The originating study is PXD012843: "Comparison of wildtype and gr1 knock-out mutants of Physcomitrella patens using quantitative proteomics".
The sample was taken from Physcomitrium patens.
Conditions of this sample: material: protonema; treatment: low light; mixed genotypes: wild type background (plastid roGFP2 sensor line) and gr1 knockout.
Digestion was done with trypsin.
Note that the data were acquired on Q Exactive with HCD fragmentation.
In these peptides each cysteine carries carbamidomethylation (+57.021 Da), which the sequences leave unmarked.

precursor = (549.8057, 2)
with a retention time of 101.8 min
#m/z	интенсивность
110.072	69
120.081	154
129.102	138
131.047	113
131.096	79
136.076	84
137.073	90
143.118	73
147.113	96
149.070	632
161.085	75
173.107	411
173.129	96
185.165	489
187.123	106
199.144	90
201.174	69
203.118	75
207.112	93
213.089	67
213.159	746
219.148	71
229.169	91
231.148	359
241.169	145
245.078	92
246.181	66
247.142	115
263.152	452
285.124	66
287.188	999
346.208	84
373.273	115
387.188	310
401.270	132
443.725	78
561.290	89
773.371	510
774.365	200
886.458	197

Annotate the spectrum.
213.159 b2, 773.371 y7, 185.165 a2, 387.188 y7^2, 886.458 y8, 129.102 y1-H2O, 147.113 y1, 561.290 y5, 443.725 y8^2, 246.181 y2

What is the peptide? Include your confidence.
VLLPDEGEVK
Reliability: 99%

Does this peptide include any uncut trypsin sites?
No.

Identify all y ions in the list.
y1, y2, y5, y7 and y8.